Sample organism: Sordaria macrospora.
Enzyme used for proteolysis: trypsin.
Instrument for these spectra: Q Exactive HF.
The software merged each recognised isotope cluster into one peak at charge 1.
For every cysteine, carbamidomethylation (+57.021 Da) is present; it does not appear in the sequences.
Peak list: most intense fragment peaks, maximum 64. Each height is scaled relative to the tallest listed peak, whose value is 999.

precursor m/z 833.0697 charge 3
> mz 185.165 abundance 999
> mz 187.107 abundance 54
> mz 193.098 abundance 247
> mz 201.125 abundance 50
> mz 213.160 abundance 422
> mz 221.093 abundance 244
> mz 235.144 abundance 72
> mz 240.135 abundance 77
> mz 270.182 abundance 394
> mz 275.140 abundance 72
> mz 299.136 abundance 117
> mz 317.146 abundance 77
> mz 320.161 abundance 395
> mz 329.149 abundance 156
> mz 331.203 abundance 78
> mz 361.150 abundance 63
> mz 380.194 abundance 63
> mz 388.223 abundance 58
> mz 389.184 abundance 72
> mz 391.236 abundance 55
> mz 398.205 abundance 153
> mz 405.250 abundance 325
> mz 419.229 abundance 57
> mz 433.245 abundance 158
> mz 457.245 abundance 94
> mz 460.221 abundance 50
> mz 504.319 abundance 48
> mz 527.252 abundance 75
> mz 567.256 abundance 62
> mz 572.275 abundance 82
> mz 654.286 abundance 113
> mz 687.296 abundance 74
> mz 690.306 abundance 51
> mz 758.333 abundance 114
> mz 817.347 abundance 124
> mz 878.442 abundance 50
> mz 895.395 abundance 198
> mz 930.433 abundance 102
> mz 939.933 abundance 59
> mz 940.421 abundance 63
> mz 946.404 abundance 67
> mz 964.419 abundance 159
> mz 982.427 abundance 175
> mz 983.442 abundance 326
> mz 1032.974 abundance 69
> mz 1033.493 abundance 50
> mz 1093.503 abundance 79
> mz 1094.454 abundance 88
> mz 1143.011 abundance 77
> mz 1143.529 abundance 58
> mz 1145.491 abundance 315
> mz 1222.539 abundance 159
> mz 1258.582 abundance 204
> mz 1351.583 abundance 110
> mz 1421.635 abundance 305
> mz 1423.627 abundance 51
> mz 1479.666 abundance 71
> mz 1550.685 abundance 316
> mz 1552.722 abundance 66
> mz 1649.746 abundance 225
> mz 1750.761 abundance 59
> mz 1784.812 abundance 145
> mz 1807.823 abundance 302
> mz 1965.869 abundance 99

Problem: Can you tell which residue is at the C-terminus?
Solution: It is tyrosine (Y).

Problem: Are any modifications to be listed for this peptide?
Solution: No, none to report.

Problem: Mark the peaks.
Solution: y2 +FY at 329.149; y3 +K at 457.245; y4 +D at 572.275; y5 +D at 687.296; y6 +A at 758.333; y7 +H at 895.395; y8 +S at 982.427; y9 +Y at 1145.491; y10 +L at 1258.582; y11 +Y at 1421.635; y12 +E at 1550.685; y13 +V at 1649.746; y15 +GT at 1807.823; y16²⁺ +A at 939.933; y17 +S at 1965.869; y17²⁺ at 983.442; y18²⁺ +V at 1032.974; y20²⁺ +GY at 1143.011; b2 +LV at 213.160; b3 +G at 270.182; b4 +Y at 433.245; y8-H2O at 964.419; a2 at 185.165; a4 at 405.250; int(VS) at 187.107; int(GY-CO) at 193.098; int(TV) at 201.125; int(GY) at 221.093; int(SAGT) at 317.146; int(VGY) at 320.161; int(VGYV) at 419.229; int(YLYS) at 527.252

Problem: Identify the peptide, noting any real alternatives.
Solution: LVGYVSAGTVEYLYSHADDKFY
P(correct): 99%
Other possibilities: n/a

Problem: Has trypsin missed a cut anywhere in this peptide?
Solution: 1 (after K20).

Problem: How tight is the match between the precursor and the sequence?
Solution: Theoretical m/z 833.0689; mass error +0.9 ppm.